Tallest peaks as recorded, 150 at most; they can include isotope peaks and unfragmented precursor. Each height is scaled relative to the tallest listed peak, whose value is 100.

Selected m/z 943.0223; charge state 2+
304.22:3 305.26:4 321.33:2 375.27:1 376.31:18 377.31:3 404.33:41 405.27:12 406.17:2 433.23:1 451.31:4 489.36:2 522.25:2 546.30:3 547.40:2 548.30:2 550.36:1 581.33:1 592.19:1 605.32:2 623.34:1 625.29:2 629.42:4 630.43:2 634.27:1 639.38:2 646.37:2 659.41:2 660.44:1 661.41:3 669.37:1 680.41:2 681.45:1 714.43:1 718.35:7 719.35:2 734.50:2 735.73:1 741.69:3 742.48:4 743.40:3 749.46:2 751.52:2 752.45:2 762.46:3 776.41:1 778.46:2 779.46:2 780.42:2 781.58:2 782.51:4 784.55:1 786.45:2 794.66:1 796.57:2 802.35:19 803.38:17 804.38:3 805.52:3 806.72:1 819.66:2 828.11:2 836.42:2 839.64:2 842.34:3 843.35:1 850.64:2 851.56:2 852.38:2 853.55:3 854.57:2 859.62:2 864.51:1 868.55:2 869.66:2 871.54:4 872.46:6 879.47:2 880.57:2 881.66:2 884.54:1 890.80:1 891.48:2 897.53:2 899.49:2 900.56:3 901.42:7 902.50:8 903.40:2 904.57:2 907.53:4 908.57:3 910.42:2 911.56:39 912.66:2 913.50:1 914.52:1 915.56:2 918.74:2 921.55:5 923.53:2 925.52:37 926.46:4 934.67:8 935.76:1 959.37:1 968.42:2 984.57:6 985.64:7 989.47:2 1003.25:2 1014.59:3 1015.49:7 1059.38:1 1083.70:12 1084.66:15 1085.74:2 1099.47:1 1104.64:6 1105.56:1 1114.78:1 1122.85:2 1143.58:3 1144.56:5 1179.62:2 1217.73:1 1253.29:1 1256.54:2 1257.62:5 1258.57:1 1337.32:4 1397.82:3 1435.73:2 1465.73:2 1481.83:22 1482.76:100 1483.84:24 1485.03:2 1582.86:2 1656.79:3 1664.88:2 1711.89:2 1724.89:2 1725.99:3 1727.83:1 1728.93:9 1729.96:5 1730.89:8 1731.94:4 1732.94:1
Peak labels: 304.22 = y2, 376.31 = a1, 404.33 = b1, 405.27 = b1 isotope, 451.31 = y8^2+, 629.42 = b3, 630.43 = b3 isotope, 742.48 = b4, 743.40 = b4 isotope, 802.35 = y7, 853.55 = b5-H2O, 871.54 = b5, 901.42 = y8, 984.57 = b6, 1014.59 = y9, 1083.70 = b7, 1143.58 = y10, 1481.83 = y13
First choice: (+304.21)-VPQLEIVPNSAEER
Probability correct: 0.98
Other possibilities: n/a
Modifications: a TMTpro tag on the N-terminus
Elemental formula: C76[13C]7H138N20[15N]2O27
Theoretical neutral mass: 1884.0277 Da
Matched intensity: 24%
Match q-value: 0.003
Measured neutral mass: 1884.030 Da
Residues the ladder does not order: P2-Q3, P8-E12, E13-R14

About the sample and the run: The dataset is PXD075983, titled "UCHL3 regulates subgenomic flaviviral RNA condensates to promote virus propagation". Derived from Homo sapiens. Conditions of this sample: strain: HEK293; material: streptavidin pulldown of cell lysate; extract: biotinylated proteins (BASU proximity labelling, streptavidin enrichment); mixed conditions: ZIKV sfRNA-BoxB or control RNA motif, Zika virus or mock infection. For digestion, trypsin was used. Instrument = Q Exactive HF; fragmentation = CID. MS2 resolution: low (0.5 m/z tolerance).